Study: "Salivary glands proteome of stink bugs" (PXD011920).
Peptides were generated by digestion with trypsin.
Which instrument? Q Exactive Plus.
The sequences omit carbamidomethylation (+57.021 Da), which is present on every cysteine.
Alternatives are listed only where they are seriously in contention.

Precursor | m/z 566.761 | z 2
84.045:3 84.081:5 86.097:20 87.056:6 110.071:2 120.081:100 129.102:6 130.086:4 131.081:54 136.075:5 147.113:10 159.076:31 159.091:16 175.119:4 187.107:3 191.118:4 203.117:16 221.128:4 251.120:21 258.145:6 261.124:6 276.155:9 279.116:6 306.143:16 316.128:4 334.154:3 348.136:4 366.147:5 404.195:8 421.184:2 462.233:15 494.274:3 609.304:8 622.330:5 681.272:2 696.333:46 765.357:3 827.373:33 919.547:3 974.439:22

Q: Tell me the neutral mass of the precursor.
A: Multiplying (m/z − 1.00728) by 2 gives a neutral mass of 1131.507 Da.

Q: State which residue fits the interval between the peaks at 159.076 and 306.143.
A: The two peaks differ by 147.067; this matches phenylalanine (F), residue mass 147.068.

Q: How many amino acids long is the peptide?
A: Length: 9 residues.

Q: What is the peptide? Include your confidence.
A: SAFMSFWEK
Estimated confidence: 99%
Next best: none found

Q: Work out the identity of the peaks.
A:
| m/z | ion |
|---|---|
| 84.045 | immonium E-H2O |
| 84.081 | immonium K-NH3 |
| 120.081 | immonium F |
| 129.102 | y1-H2O+ |
| 130.086 | y1-NH3+ |
| 131.081 | a2+ |
| 147.113 | y1+ |
| 159.076 | b2+ |
| 159.091 | immonium W |
| 251.120 | int(FM-CO) |
| 258.145 | y2-H2O+ |
| 276.155 | y2+ |
| 279.116 | int(FM) |
| 306.143 | b3+ |
| 316.128 | int(WE) |
| 334.154 | int(FW) |
| 348.136 | int(FMS-H2O) |
| 366.147 | int(FMS) |
| 421.184 | int(SFW) |
| 462.233 | y3+ |
| 609.304 | y4+ |
| 696.333 | y5+ |
| 827.373 | y6+ |
| 974.439 | y7+ |

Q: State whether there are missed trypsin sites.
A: Count: 0.